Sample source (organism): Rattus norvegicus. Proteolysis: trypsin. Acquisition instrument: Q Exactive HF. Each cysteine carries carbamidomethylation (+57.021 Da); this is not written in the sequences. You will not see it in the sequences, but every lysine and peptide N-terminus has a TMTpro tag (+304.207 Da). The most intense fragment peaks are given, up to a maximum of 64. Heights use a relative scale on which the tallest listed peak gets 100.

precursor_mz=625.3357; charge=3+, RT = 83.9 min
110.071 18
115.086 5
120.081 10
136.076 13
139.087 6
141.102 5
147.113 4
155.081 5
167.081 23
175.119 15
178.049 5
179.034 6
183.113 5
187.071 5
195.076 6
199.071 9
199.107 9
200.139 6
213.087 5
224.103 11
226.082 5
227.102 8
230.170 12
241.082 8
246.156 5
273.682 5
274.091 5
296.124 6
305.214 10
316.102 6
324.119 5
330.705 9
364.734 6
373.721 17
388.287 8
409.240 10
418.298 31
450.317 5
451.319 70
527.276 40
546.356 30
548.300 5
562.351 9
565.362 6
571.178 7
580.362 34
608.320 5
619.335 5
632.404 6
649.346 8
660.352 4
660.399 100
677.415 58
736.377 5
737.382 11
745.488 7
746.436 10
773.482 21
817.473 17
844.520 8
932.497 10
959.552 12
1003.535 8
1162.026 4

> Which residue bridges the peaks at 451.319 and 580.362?
The difference is 129.043, which corresponds to glutamate (E), residue mass 129.043.

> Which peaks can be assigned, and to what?
451.319 (y1 +K); 580.362 (y2 +E); 677.415 (y3 +P); 418.298 (b1 +L); 546.356 (b2 +Q); 660.399 (b3 +N); 773.482 (b4 +I); 844.520 (b5 +A); 959.552 (b6 +D); 562.351 (y2-H2O); 746.436 (y4-H3PO4); 373.721 (y4-H3PO4^2+); 817.473 (y5-H3PO4); 409.240 (y5-H3PO4^2+); 932.497 (y6-H3PO4); 1003.535 (y7-H3PO4); 632.404 (a3); 745.488 (a4); 619.335 (prec-H2O^3+); 187.071 (internal-AD); 199.107 (internal-PE-CO); 227.102 (internal-PE); 305.214 (tag ion)

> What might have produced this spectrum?
LQNIADAS(ph)PEK (almost certain, 99%)

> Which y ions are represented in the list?
y1, y2 and y3.